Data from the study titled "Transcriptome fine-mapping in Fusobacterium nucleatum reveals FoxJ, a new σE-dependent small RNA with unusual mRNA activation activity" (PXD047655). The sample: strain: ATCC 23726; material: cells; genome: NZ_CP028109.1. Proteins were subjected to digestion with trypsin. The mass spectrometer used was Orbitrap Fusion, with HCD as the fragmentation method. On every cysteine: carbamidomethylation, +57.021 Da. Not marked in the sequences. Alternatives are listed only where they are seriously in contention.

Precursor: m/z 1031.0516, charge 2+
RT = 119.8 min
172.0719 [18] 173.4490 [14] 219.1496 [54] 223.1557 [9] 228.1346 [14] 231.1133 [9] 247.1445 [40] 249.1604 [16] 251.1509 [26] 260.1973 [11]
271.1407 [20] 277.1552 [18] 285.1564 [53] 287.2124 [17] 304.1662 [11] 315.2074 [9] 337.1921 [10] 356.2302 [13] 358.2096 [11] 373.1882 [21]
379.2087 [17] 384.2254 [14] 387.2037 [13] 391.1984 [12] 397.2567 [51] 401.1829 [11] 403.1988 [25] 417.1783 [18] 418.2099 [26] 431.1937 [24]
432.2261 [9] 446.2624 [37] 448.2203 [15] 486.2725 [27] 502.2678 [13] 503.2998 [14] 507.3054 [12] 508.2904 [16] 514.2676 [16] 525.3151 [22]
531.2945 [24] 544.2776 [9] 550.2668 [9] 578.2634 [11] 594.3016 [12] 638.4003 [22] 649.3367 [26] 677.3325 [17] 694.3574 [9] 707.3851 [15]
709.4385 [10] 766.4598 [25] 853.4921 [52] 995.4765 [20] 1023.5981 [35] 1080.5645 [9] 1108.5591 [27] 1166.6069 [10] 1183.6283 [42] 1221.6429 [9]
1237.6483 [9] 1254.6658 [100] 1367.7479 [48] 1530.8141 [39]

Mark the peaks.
[(260.20, "y2"), (397.26, "y3"), (525.32, "y4"), (638.40, "y5"), (709.44, "y6"), (766.46, "y7"), (853.49, "y8"), (1023.60, "y10"), (1183.63, "y11"), (1254.67, "y12"), (1367.75, "y13"), (1530.81, "y14"), (247.14, "b2"), (304.17, "b3"), (418.21, "b4"), (531.29, "b5"), (694.36, "b6"), (507.31, "y4-H2O"), (508.29, "y4-NH3"), (503.30, "y10-H2O++"), (1166.61, "y11-NH3"), (1237.65, "y12-NH3"), (401.18, "b4-NH3"), (514.27, "b5-NH3"), (677.33, "b6-NH3"), (219.15, "a2"), (172.07, "int. GN"), (223.16, "int. HL-CO"), (228.13, "int. NL"), (249.16, "int. LY-CO"), (251.15, "int. HL"), (271.14, "int. VGN"), (277.16, "int. LY"), (285.16, "int. GNL"), (379.21, "int. LQH"), (384.23, "int. VGNL"), (391.20, "int. NLY"), (448.22, "int. GNLY")]

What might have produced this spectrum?
FVGNLYIACGISGALQHLK, probability 99%

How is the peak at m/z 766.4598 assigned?
The m/z 766.4598 peak is y7, meaning the last 7 residues (GALQHLK), charge 1+.

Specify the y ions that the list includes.
y2, y3, y4, y5, y6, y7, y8, y10, y11, y12, y13 and y14.

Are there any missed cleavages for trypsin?
None.